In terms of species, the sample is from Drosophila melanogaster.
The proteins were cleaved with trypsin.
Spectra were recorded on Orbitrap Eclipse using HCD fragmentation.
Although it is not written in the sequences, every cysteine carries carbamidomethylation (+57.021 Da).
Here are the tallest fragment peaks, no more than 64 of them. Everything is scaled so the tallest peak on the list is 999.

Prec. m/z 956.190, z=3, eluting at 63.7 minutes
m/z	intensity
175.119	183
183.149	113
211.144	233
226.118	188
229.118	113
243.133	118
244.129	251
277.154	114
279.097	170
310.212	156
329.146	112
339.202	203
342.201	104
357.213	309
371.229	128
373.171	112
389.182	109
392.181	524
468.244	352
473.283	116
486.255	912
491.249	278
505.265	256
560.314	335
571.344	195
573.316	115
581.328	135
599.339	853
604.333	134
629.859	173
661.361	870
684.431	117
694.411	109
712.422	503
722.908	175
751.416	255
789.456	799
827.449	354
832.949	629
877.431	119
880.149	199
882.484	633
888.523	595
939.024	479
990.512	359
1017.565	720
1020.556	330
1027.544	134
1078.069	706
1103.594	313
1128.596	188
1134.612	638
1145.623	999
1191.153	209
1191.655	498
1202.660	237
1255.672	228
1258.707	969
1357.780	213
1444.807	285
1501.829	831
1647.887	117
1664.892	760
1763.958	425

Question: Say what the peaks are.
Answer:
175.119	y1
473.283	y4
560.314	y5
661.361	y6
789.456	y7
888.523	y8
1017.565	y9
1145.623	y10
573.316	y10 2+
1258.707	y11
629.859	y11 2+
1357.780	y12
1444.807	y13
722.908	y13 2+
1501.829	y14
751.416	y14 2+
1664.892	y15
832.949	y15 2+
1763.958	y16
882.484	y16 2+
939.024	y17 2+
1020.556	y18 2+
1078.069	y19 2+
1134.612	y20 2+
1191.153	y21 2+
1255.672	y22 2+
880.149	y23 3+
229.118	b2
357.213	b3
486.255	b4
599.339	b5
712.422	b6
827.449	b7
990.512	b8
1103.594	b9
1202.660	b10
1128.596	y10-NH3
339.202	b3-H2O
468.244	b4-H2O
581.328	b5-H2O
694.411	b6-H2O
571.344	a5
684.431	a6
243.133	int EL
244.129	int DK
277.154	int YI
279.097	int DY
342.201	int LID
371.229	int KEL
373.171	int DKE
392.181	int IDY
491.249	int DYIV
505.265	int LIDY
1191.655	y21 2+ M+1

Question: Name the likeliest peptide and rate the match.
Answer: LDKELIDYIVYGSVIQEVKTSNIAR 0.99